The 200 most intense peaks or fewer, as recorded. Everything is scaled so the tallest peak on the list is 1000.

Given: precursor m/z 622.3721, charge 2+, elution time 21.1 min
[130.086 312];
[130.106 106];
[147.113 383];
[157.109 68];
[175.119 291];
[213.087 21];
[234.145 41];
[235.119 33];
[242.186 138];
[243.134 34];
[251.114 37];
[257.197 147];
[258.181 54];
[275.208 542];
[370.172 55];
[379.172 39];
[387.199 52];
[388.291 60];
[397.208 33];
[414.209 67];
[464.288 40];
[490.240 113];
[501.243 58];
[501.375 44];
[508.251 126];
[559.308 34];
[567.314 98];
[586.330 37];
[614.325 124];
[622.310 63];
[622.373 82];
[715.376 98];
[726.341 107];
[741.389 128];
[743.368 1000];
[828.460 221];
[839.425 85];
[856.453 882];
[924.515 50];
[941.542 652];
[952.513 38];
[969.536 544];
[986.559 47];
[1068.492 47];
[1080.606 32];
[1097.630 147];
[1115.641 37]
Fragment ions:
147.113  y1
275.208  y2
388.291  y3
501.375  y4
414.209  b3
501.243  b4
614.325  b5
743.368  b6
856.453  b7
969.536  b8
1097.630  b9
130.086  y1-NH3
257.197  y2-H2O
258.181  y2-NH3
726.341  b6-NH3
839.425  b7-NH3
952.513  b8-NH3
1080.606  b9-NH3
586.330  a5
715.376  a6
828.460  a7
941.542  a8
622.373  prec^2
242.186  int(IK)
243.134  int(LE)
Peptide matches:
* RQESLELIKK - very strong
Error: +0.0 ppm
Explained intensity: 79%
Backbone bonds with an ion: 7 of 9
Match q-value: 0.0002
Protein match: Complement C3 (C3, A0A9L0RG95)
Position in protein: 1115-1124
Organism: Equus caballus

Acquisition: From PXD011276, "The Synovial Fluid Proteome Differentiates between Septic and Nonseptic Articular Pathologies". Sampled organism(s): Equus caballus. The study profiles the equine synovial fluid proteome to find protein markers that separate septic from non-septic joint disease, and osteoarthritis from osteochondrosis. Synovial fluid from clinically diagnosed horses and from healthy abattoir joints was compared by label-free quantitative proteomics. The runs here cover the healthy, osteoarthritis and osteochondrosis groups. Experimental condition: material: synovial fluid; health: osteochondrosis; extract: ProteoMiner low-abundance protein enrichment, on-bead tryptic digest. Enzyme used for proteolysis: trypsin. The spectra were recorded on Q Exactive.